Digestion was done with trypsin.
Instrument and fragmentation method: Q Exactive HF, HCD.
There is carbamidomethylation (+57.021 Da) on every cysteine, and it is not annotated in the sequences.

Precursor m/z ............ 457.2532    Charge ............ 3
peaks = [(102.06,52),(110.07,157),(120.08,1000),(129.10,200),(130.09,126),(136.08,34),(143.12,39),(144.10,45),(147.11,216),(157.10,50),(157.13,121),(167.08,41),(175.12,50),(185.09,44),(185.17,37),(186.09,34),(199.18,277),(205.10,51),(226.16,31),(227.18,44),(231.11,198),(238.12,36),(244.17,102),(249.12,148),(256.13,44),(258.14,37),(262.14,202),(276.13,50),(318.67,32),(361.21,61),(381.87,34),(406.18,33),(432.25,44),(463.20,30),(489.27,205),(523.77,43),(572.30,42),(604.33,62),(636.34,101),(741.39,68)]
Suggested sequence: LLPSAFHGTGLEK
Match confidence: 90%
Elemental formula: C63H100N16O18; Monoisotopic mass: 1368.7402 Da; Bonds covered: 5 of 12; Precursor neutral mass: 1368.738 Da; Order not fixed by the main ion series: S4-F6, G8-E12
Peaks accounted for: 147.11 y1, 604.33 y6, 741.39 y7, 523.77 y10(2+), 572.30 y11(2+), 381.87 y11(3+), 227.18 b2, 129.10 y1-18, 130.09 y1-17, 258.14 y2-18, 199.18 a2, 157.10 internal-PS-28, 167.08 internal-PS-18, 185.09 internal-PS, 238.12 internal-PSA-18, 256.13 internal-PSA, 102.06 immonium E, 110.07 immonium H, 120.08 immonium F